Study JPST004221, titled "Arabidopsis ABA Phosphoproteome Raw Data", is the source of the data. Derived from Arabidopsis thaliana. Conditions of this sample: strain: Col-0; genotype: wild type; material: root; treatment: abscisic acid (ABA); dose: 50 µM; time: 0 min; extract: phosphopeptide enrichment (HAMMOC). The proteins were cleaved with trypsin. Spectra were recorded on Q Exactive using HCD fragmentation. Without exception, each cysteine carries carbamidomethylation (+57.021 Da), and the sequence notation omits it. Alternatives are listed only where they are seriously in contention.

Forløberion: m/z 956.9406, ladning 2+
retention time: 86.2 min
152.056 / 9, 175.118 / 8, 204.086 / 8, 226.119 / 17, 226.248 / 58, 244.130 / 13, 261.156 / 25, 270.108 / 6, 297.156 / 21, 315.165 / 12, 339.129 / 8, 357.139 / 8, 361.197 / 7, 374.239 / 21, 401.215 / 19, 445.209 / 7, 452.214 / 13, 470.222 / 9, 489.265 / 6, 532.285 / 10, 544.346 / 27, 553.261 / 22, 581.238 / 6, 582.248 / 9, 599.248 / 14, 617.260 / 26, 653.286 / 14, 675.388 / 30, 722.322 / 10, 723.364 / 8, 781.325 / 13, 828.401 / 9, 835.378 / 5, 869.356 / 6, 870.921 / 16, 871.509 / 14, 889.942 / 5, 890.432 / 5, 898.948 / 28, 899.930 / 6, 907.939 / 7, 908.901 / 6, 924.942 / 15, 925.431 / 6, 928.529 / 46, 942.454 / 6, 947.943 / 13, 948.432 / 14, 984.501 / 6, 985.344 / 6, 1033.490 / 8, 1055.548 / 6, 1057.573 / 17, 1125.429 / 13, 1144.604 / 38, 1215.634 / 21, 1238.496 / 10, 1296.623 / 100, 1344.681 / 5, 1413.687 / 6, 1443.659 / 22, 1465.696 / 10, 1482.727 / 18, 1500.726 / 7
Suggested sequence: AATASS[Phospho]EASEGPVMGLINK
How sure: 60%
Next best: AATAS[Phospho]SEASEGPVMGLINK - 40%
The site of the modification is ambiguous.
Precursor neutral mass: 1911.867 Da
Peak assignments (first sequence):
152.056 / 9 <n/a>, 175.118 / 8 <n/a>, 204.086 / 8 <n/a>, 226.119 / 17 <b3-H2O>, 226.248 / 58 <n/a>, 244.130 / 13 <b3>, 261.156 / 25 <y2>, 270.108 / 6 <n/a>, 297.156 / 21 <b4-H2O>, 315.165 / 12 <b4>, 339.129 / 8 <n/a>, 357.139 / 8 <n/a>, 361.197 / 7 <n/a>, 374.239 / 21 <y3>, 401.215 / 19 <n/a>, 445.209 / 7 <n/a>, 452.214 / 13 <n/a>, 470.222 / 9 <n/a>, 489.265 / 6 <n/a>, 532.285 / 10 <n/a>, 544.346 / 27 <y5>, 553.261 / 22 <n/a>, 581.238 / 6 <n/a>, 582.248 / 9 <n/a>, 599.248 / 14 <n/a>, 617.260 / 26 <n/a>, 653.286 / 14 <n/a>, 675.388 / 30 <y6>, 722.322 / 10 <n/a>, 723.364 / 8 <n/a>, 781.325 / 13 <n/a>, 828.401 / 9 <n/a>, 835.378 / 5 <y16 2+>, 869.356 / 6 <n/a>, 870.921 / 16 <n/a>, 871.509 / 14 <y8>, 889.942 / 5 <n/a>, 890.432 / 5 <n/a>, 898.948 / 28 <n/a>, 899.930 / 6 <n/a>, 907.939 / 7 <n/a>, 908.901 / 6 <n/a>, 924.942 / 15 <n/a>, 925.431 / 6 <n/a>, 928.529 / 46 <y9>, 942.454 / 6 <n/a>, 947.943 / 13 <prec-H2O 2+>, 948.432 / 14 <prec-NH3 2+>, 984.501 / 6 <n/a>, 985.344 / 6 <b10>, 1033.490 / 8 <n/a>, 1055.548 / 6 <n/a>, 1057.573 / 17 <y10>, 1125.429 / 13 <n/a>, 1144.604 / 38 <y11>, 1215.634 / 21 <y12>, 1238.496 / 10 <b13>, 1296.623 / 100 <n/a>, 1344.681 / 5 <y13>, 1413.687 / 6 <n/a>, 1443.659 / 22 <n/a>, 1465.696 / 10 <n/a>, 1482.727 / 18 <n/a>, 1500.726 / 7 <y15-H3PO4>